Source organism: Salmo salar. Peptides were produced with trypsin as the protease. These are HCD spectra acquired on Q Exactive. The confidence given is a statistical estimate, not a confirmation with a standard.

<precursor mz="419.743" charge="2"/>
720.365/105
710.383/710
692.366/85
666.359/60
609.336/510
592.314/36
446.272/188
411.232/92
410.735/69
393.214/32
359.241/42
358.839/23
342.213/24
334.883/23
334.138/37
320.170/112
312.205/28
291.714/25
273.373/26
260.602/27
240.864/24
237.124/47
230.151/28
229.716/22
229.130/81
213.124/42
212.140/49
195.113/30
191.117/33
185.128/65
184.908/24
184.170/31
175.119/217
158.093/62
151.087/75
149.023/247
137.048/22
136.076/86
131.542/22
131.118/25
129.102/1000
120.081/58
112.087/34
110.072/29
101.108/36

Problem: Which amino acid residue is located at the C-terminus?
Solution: Arginine, symbol R.

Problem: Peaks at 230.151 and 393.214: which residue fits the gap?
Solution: They sit 163.063 apart, and that matches tyrosine (Y) (residue mass 163.063).

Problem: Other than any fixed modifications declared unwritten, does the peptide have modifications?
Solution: No, there is none to report.

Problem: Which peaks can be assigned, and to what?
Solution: 175.119: y1, 359.241: y3, 446.272: y4, 609.336: y5, 710.383: y6, 230.151: b2, 393.214: b3, 158.093: y1-NH3, 229.130: y2-NH3, 342.213: y3-NH3, 592.314: y5-NH3, 212.140: b2-H2O, 213.124: b2-NH3, 101.108: a1, 410.735: p-H2O^2, 411.232: p-NH3^2, 185.128: int. LA, 112.087: imm R-NH3, 136.076: imm Y

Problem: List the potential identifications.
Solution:
  KTYSLAR 0.99

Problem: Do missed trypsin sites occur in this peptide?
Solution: 1 left uncut: after K1.

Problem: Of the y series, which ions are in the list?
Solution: y1, y3, y4, y5 and y6.

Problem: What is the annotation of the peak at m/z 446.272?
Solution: m/z 446.272: y4, the last 4 residues (SLAR), charge 1+.